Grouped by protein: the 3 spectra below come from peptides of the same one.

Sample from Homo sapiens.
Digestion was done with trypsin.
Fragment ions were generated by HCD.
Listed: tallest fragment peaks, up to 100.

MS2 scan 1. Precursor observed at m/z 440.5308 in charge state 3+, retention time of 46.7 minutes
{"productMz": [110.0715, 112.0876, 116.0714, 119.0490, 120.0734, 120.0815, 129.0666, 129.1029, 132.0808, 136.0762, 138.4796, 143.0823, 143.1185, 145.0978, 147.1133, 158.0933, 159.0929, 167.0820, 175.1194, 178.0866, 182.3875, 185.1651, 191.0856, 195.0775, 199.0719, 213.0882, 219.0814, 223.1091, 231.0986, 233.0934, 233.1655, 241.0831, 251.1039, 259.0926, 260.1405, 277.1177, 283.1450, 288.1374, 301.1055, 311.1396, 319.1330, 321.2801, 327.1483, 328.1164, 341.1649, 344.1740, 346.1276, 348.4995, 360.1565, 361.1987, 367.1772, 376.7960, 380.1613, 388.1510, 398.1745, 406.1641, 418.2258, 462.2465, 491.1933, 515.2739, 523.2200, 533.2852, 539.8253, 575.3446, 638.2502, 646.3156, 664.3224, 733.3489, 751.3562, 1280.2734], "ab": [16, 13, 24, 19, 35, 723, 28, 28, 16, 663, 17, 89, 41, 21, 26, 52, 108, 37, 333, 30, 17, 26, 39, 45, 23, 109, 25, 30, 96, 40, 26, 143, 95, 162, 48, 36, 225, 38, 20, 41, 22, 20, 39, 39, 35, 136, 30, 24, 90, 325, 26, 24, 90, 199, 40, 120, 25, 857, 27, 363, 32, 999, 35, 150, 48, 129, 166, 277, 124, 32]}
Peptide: EEFYSMATWR
Confidence: near certain, 99%
Next best: n/a
Peak assignments: 112.09 -> immonium R-NH3; 120.08 -> immonium F; 136.08 -> immonium Y; 158.09 -> y1-NH3; 159.09 -> immonium W; 175.12 -> y1; 191.09 -> SM-CO internal; 219.08 -> SM internal; 223.11 -> YS-CO internal; 231.10 -> a2; 233.09 -> YS-H2O internal; 241.08 -> b2-H2O; 251.10 -> YS internal; 259.09 -> b2; 277.12 -> EF internal; 283.15 -> FY-CO internal; 311.14 -> FY internal; 344.17 -> y2-NH3; 361.20 -> y2; 367.18 -> y6-H2O^2+; 380.16 -> FYS-H2O internal; 388.15 -> b3-H2O; 398.17 -> FYS internal; 406.16 -> b3; 462.25 -> y3; 515.27 -> y4-H2O; 533.29 -> y4; 638.25 -> b5-H2O; 646.32 -> y5-H2O; 664.32 -> y5; 733.35 -> y6-H2O; 751.36 -> y6

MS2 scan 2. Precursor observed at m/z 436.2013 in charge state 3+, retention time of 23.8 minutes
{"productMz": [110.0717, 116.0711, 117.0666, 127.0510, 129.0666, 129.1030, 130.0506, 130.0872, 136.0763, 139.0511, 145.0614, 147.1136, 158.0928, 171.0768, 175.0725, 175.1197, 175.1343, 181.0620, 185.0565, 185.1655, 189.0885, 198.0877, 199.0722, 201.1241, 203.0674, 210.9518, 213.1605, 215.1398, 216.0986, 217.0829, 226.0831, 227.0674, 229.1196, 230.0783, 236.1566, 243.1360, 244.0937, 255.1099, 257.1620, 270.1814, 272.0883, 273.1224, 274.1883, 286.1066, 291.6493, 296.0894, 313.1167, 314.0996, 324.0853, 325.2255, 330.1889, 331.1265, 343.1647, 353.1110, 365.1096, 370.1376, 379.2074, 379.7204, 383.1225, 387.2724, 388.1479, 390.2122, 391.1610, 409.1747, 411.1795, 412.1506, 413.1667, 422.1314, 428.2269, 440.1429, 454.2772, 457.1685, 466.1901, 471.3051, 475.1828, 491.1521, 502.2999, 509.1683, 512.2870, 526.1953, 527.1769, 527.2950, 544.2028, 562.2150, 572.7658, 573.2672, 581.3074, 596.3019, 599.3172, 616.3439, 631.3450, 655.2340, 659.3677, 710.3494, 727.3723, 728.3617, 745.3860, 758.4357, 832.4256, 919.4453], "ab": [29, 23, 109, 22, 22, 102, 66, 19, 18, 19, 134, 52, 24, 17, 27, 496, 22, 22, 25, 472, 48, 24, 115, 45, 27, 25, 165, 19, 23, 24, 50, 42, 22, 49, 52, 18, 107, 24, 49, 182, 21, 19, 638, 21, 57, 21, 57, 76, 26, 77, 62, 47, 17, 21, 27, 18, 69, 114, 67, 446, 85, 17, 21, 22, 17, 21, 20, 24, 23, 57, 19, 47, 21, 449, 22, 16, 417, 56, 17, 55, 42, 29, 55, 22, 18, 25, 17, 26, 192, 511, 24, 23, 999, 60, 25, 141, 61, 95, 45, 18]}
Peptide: GSQDSSENDLVR
Confidence: near certain, 99%
Next best: n/a
Peak assignments: 117.07 -> a2; 127.05 -> b2-H2O; 145.06 -> b2; 158.09 -> y1-NH3; 175.07 -> SS internal; 175.12 -> y1; 185.06 -> DS-H2O internal; 185.17 -> LV-CO internal; 189.09 -> SE-CO internal; 198.09 -> SQ-H2O internal; 199.07 -> SE-H2O internal; 201.12 -> DL-CO internal; 203.07 -> DS internal; 213.16 -> LV internal; 216.10 -> SQ internal; 217.08 -> SE internal; 229.12 -> DL internal; 230.08 -> ND internal; 244.09 -> QD internal; 255.11 -> b3-H2O; 257.16 -> y2-NH3; 273.12 -> b3; 274.19 -> y2; 313.12 -> SQD-H2O internal; 331.13 -> SQD internal; 343.16 -> NDL internal; 370.14 -> b4-H2O; 387.27 -> y3; 388.15 -> b4; 457.17 -> b5-H2O; 475.18 -> b5; 502.30 -> y4; 544.20 -> b6-H2O; 562.22 -> b6; 572.77 -> y10-H2O^2+; 573.27 -> y10-H2O^2+ isotope; 599.32 -> y5-NH3; 616.34 -> y5; 727.37 -> y6-H2O; 728.36 -> y6-NH3; 745.39 -> y6; 832.43 -> y7; 919.45 -> y8

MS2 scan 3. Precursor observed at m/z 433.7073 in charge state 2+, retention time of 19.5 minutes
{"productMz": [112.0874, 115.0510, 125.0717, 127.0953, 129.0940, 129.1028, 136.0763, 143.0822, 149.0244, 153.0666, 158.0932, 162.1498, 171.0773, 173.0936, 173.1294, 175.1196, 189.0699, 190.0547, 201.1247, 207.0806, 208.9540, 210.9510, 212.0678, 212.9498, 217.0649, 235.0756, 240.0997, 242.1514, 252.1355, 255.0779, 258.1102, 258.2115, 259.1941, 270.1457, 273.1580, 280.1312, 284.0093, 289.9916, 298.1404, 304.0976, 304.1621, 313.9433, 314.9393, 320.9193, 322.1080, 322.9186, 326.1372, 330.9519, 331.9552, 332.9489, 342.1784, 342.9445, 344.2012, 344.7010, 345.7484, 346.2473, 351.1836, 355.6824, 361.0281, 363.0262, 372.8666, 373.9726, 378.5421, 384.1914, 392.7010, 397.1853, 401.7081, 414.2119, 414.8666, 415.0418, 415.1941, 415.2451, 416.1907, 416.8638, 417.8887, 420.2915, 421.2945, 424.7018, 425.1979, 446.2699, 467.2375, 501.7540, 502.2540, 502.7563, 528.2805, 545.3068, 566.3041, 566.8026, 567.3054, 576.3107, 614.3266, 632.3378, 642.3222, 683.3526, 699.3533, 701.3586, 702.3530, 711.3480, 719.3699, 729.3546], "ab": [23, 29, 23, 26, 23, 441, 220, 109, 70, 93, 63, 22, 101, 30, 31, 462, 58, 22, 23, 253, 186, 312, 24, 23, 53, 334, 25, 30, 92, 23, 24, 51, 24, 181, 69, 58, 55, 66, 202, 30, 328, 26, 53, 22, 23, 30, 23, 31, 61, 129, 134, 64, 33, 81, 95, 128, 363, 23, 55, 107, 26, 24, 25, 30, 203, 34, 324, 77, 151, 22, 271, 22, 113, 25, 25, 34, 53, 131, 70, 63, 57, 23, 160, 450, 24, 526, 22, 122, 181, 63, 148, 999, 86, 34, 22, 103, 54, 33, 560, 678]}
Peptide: M[+15.9949]SSLQER
Confidence: near certain, 98%
Next best: n/a
Peak assignments: 112.09 -> immonium R-NH3; 158.09 -> y1-NH3; 171.08 -> b2-CH4SO; 173.13 -> SL-CO internal; 175.12 -> y1; 201.12 -> SL internal; 207.08 -> a2; 217.06 -> b2-H2O; 235.08 -> b2; 242.15 -> LQ internal; 258.11 -> b3-CH4SO; 273.16 -> y4^2+; 304.10 -> b3-H2O; 304.16 -> y2; 322.11 -> b3; 351.18 -> y6-H2O^2+; 401.71 -> precursor-CH4SO^2+; 414.21 -> y3-H2O; 415.19 -> y3-NH3; 424.70 -> precursor-H2O^2+; 425.20 -> precursor-NH3^2+; 528.28 -> y4-NH3; 545.31 -> y4; 614.33 -> y5-H2O; 632.34 -> y5; 701.36 -> y6-H2O; 719.37 -> y6

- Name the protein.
  Villin-like protein (VILL, O15195).

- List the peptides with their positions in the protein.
  MSSLQER (300-306), GSQDSSENDLVR (761-772), EEFYSMATWR (836-845).

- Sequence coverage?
  29 of 856 residues covered (3%).